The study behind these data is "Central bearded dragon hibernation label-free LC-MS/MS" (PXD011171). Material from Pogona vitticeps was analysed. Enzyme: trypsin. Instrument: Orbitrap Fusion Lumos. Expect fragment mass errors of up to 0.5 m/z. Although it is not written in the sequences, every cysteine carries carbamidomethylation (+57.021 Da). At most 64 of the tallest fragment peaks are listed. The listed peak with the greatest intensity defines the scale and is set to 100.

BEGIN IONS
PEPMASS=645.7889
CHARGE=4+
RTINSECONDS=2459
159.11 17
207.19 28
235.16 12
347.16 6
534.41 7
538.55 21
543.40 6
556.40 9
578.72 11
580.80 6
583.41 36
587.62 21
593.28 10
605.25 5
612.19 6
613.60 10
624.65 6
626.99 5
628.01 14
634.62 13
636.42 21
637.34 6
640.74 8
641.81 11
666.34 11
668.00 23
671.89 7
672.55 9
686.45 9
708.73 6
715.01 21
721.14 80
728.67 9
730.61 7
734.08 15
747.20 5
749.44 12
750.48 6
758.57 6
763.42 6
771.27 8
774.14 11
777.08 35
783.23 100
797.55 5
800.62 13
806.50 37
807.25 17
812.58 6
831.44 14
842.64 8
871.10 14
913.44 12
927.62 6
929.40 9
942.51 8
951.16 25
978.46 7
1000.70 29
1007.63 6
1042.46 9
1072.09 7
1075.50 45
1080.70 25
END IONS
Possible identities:
1. YAWCVCGHSQKQPFCDGSHKK (99%)
Precursor error: +0.3 ppm; Explained intensity: 40%; Cleavages seen: 14 of 20; Taxon: Pogona vitticeps; Neutral mass: 2579.126 Da; Stretches of unproven order: K11-Q12, C15-D16, G17-K21
Annotated peaks: 556.40: y5; 831.44: y7; 978.46: y8; 1075.50: y9; 666.34: y11 2+; 730.61: y12 2+; 774.14: y13 2+; 842.64: y14 2+; 871.10: y15 2+; 951.16: y16 2+; 634.62: y16 3+; 1000.70: y17 2+; 1080.70: y18 2+; 721.14: y18 3+; 806.50: y20 3+; 235.16: b2; 207.19: a2; 159.11: immonium W